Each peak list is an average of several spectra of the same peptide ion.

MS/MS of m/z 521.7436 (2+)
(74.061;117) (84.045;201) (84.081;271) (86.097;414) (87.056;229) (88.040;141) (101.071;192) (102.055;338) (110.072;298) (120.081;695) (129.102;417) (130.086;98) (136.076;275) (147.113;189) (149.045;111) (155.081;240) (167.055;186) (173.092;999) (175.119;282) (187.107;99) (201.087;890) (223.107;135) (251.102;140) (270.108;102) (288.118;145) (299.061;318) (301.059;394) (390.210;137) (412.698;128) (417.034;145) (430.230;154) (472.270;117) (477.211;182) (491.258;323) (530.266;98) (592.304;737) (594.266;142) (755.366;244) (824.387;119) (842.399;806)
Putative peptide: AESF(+15.99)TTTNR [0.99]
Elemental formula: C42H67N13O18 | Source protein: Macrodomain Ori protein (maoP, P0ADN2) | Taxon: Escherichia coli | Residues whose order the peaks leave open: A1-E2, T7-N8
Annotation:
ion	m/z
a2	173.09
b2	201.09
y7	842.40
y5	592.30
Imm-F	120.08
Imm-E	102.06
y4	491.26
y1	175.12
y6	755.37
Imm-N	87.06
Imm-E-H2O	84.05
b3	288.12
int(SF(+15.99))	251.10
y3	390.21
int(SF(+15.99)-CO)	223.11
y7-H2O²⁺	412.70
y7-H2O	824.39
Imm-T	74.06
b3-H2O	270.11

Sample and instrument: Organism(s): Escherichia coli. Fragmentation method: HCD.